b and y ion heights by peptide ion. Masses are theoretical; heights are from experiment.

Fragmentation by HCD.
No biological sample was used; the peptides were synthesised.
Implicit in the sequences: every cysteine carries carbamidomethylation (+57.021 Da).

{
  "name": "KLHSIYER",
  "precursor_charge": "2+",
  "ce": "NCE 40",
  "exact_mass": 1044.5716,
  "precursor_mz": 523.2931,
  "mass": [175.119,242.186,379.245,402.704,459.246,467.225,580.309,667.341,804.400,917.484],
  "relInt": [100,8,3,34,4,11,18,75,44,19],
  "label": ["y1","b2","b3","y6²⁺","y7²⁺","y3","y4","y5","y6","y7"]
}

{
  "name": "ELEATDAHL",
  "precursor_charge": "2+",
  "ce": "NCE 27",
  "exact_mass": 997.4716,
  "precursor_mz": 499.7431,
  "mass": [132.102,243.134,269.161,278.640,314.158,340.198,372.177,378.680,435.222,455.225,556.273,627.310,756.352,869.436],
  "relInt": [2,28,32,13,2,28,6,1,3,45,80,100,86,3],
  "label": ["y1","b2","y2","y5²⁺","y6²⁺","y3","b3","y7²⁺","y8²⁺","y4","y5","y6","y7","y8"]
}

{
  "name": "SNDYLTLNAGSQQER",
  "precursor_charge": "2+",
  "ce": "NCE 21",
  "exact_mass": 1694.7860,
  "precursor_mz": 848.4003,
  "mass": [175.119,202.082,304.162,317.109,432.220,480.173,501.752,552.276,560.279,593.257,608.818,647.311,690.349,694.304,704.332,747.863,775.369,804.884,807.388,889.412,921.431,992.468,1002.496,1049.490,1103.544,1136.522,1216.628,1264.580,1379.691,1392.639,1494.718,1521.682],
  "relInt": [10,6,10,29,16,34,1,1,12,45,3,19,10,25,78,7,51,1,21,100,9,19,42,4,75,2,23,2,4,2,2,2],
  "label": ["y1","b2","y2","b3","y3","b4","y9²⁺","y10²⁺","y4","b5","y11²⁺","y5","y12²⁺","b6","y6","y13²⁺","y7","y14²⁺","b7","y8","b8","b9","y9","b10","y10","b11","y11","b12","y12","b13","y13","b14"]
}

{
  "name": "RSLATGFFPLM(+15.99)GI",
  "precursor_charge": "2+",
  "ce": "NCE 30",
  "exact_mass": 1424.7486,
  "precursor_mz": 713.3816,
  "mass": [132.102,189.123,244.140,336.159,357.224,367.203,428.262,440.737,449.243,489.264,529.309,545.806,546.296,586.331,619.324,647.834,693.364,733.399,880.468,977.520,1090.604,1237.640,1294.661],
  "relInt": [1,5,1,35,1,2,4,9,3,21,5,4,54,4,2,1,9,24,100,1,24,3,1],
  "label": ["y1","y2","b2","y3","b3","b7²⁺","b4","b8²⁺","y4","b9²⁺","b5","b10²⁺","y5","b6","b11²⁺","b12²⁺","y6","b7","b8","b9","b10","b11","b12"]
}

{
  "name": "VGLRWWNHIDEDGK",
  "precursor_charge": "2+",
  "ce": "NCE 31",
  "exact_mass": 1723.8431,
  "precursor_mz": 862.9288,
  "mass": [147.113,204.134,319.161,426.282,448.204,525.275,563.231,581.817,612.362,639.331,676.315,703.852,761.365,784.884,789.876,798.441,813.374,813.395,912.484,927.417,1049.543,1113.496,1162.627,1277.654,1299.575,1406.696,1521.723],
  "relInt": [14,75,46,25,53,56,100,13,13,48,39,25,96,7,26,31,39,39,61,19,52,9,45,55,9,16,22],
  "label": ["y1","y2","y3","b4","y4","b8²⁺","y5","b9²⁺","b5","b10²⁺","y6","b11²⁺","b12²⁺","y12²⁺","b13²⁺","b6","y7","y13²⁺","b7","y8","b8","y9","b9","b10","y10","b11","b12"]
}

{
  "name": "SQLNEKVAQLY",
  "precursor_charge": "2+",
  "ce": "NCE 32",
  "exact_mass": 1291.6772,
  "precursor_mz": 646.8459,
  "mass": [182.081,216.098,295.165,329.182,400.219,435.738,443.225,499.767,539.301,556.309,572.267,700.362,721.424,799.431,850.467,870.468,964.510,998.527,1077.594],
  "relInt": [37,100,31,11,2,6,4,5,3,7,15,5,9,19,6,19,14,33,17],
  "label": ["y1","b2","y2","b3","b7²⁺","b8²⁺","b4","b9²⁺","y9²⁺","b10²⁺","b5","b6","y6","b7","y7","b8","y8","b9","y9"]
}